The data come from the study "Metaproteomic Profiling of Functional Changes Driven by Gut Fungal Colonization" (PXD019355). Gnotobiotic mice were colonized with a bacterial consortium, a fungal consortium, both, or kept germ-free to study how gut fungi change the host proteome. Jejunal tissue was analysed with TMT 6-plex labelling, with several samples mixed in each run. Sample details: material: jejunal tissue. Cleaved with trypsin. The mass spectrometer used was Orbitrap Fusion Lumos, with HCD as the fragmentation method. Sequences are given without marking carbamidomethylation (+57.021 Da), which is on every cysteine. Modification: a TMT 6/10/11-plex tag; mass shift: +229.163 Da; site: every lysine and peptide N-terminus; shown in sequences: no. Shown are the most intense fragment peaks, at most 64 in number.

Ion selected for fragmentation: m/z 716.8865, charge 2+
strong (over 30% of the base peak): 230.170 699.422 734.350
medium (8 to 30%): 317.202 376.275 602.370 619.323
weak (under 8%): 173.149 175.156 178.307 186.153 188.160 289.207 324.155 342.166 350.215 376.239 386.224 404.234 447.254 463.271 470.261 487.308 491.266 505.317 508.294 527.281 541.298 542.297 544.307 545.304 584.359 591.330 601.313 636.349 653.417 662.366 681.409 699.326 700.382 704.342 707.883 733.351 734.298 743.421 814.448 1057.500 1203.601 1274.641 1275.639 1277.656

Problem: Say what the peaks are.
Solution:
m/z 376.275: y1+
m/z 505.317: y2+
m/z 602.370: y3+
m/z 699.422: y4+
m/z 350.215: y4++
m/z 814.448: y5+
m/z 317.202: b1+
m/z 404.234: b2+
m/z 491.266: b3+
m/z 619.323: b4+
m/z 734.350: b5+
m/z 1057.500: b8+
m/z 487.308: y2-H2O+
m/z 584.359: y3-H2O+
m/z 681.409: y4-H2O+
m/z 386.224: b2-H2O+
m/z 601.313: b4-H2O+
m/z 289.207: a1+
m/z 376.239: a2+
m/z 463.271: a3+
m/z 591.330: a4+
m/z 707.883: precursor-H2O++
m/z 324.155: internal PPE
m/z 230.170: tag ion

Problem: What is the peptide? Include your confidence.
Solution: SSSQDPPEK 99%

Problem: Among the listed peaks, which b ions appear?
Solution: b1, b2, b3, b4, b5 and b8.

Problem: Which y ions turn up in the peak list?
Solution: y1, y2, y3, y4 and y5.

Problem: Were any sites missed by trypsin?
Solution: None were missed.